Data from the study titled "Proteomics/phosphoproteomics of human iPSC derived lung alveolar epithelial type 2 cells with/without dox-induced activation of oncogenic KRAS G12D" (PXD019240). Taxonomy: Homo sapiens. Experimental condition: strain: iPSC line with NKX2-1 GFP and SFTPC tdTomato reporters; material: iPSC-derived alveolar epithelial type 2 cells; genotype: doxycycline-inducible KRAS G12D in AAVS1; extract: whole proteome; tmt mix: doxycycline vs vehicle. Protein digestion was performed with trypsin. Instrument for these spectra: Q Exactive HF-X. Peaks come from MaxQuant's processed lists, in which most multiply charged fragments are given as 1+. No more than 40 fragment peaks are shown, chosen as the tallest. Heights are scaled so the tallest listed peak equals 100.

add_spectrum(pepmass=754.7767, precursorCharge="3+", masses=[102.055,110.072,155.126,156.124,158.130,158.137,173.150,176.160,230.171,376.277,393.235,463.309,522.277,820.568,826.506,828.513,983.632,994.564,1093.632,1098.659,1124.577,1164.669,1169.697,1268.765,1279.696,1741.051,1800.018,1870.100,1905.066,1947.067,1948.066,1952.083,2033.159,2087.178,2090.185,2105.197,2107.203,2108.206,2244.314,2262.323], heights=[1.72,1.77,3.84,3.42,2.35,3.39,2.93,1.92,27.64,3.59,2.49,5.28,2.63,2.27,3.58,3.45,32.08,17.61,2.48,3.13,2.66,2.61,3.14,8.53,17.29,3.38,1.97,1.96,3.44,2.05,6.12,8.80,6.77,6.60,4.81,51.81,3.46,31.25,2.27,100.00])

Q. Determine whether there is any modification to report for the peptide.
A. Yes, record a TMT 6/10/11-plex tag on the N-terminus, a TMT 6/10/11-plex tag on K3, a TMT 6/10/11-plex tag on K9 and a TMT 6/10/11-plex tag on K11.

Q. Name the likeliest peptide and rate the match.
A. (+229.16)-YEK(+229.16)DVADYK(+229.16)SK(+229.16) (secure)

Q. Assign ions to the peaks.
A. 102.055 = imm. E, 230.171 = intact tag, 376.277 = y1, 393.235 = b1, 463.309 = y2, 522.277 = b2, 820.568 = y3, 983.632 = y4, 994.564 = b4, 1093.632 = b5, 1098.659 = y5, 1164.669 = b6, 1169.697 = y6, 1268.765 = y7, 1279.696 = b7, 1741.051 = y9, 1800.018 = b9, 1870.100 = y10, 2262.323 = precursor

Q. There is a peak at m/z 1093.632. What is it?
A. The ion at m/z 1093.632 is b5, corresponding to the first 5 residues (YEKDV), charge 1+.

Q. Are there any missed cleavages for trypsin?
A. The missed-cleavage count is 2, with no cut after K3 and K9.